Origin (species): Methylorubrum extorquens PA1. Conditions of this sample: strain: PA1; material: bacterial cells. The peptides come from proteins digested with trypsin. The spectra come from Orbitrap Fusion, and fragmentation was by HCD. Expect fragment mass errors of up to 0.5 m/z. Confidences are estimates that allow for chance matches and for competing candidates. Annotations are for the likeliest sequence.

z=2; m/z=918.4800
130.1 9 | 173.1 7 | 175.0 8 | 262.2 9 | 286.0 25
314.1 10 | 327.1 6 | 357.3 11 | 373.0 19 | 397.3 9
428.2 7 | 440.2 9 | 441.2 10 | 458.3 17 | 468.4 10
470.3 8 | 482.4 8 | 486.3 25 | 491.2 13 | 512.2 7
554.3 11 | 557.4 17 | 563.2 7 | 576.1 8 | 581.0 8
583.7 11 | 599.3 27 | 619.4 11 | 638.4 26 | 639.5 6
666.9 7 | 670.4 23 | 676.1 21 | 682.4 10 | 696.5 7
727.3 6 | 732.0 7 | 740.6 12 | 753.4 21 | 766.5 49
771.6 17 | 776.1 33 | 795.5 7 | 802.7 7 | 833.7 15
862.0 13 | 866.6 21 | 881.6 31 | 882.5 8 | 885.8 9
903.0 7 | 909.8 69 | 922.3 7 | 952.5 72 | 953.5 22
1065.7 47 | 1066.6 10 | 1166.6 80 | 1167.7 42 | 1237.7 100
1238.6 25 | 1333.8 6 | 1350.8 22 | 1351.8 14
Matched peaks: 262.2 [y2], 491.2 [y4], 638.4 [y5], 766.5 [y6], 881.6 [y7], 952.5 [y8], 1065.7 [y9], 1166.6 [y10], 1237.7 [y11], 619.4 [y11(2+)], 1350.8 [y12], 676.1 [y12(2+)], 740.6 [y13(2+)], 776.1 [y14(2+)], 833.7 [y15(2+)], 862.0 [y16(2+)], 357.3 [b4], 486.3 [b5], 599.3 [b6], 670.4 [b7], 1333.8 [y12-NH3], 666.9 [y12-H2O(2+)], 468.4 [b5-H2O], 753.4 [b8-H2O], 866.6 [b9-H2O], 458.3 [a5], 909.8 [precursor-H2O(2+)], 639.5 [y5+i], 882.5 [y7+i], 953.5 [y8+i], 1066.6 [y9+i], 1167.7 [y10+i], 1238.6 [y11+i], 1351.8 [y12+i]
ID: LGDAELATLADKFTQSR
Match confidence: 0.99
Elemental formula: C79H130N22O28 | Calculated monoisotopic mass: 1834.9425 Da | Precursor error: +1.6 ppm | Explained intensity: 76% | Bond coverage: 14 of 16 | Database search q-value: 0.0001 | Precursor neutral mass: 1834.945 Da | Order taken from the database: T14-Q15, S16-R17